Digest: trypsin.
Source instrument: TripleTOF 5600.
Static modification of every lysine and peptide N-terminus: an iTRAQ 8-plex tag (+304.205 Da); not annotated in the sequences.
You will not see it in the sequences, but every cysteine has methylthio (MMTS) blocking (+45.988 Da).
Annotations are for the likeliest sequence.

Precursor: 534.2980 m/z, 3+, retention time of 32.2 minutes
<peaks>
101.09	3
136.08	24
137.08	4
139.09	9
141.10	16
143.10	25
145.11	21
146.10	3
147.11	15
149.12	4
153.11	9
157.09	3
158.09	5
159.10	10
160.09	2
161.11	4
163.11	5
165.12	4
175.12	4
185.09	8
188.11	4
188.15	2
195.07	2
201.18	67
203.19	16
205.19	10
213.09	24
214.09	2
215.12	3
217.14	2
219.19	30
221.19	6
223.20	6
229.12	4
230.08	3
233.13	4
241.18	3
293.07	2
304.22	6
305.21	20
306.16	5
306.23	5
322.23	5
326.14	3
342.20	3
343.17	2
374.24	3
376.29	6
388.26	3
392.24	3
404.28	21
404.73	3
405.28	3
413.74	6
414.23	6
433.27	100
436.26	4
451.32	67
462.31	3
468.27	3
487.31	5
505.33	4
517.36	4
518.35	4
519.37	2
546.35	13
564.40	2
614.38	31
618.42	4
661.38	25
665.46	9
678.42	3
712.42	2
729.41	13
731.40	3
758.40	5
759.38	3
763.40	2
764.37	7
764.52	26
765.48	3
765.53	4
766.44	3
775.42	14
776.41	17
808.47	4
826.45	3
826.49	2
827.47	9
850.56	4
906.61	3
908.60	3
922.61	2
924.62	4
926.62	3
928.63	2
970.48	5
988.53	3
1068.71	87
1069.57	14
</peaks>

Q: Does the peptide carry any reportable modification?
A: No.

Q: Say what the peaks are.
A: 451.32: y1 +K, 614.38: y2 +Y, 729.41: y3 +D, 826.45: y4 +P, 413.74: y4 2+, 433.27: b1 +Q, 546.35: b2 +I, 661.38: b3 +D, 775.42: b4 +N, 808.47: y4-H2O, 404.73: y4-H2O 2+, 758.40: b4-NH3, 970.48: b6-NH3, 405.28: a1, 136.08: Imm-Y, 305.21: whole tag

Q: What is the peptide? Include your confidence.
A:
#1 QIDNPDYK 0.99

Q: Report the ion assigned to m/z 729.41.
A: The ion observed at m/z 729.41 is y3. It represents the last 3 residues (DYK), charge 1+.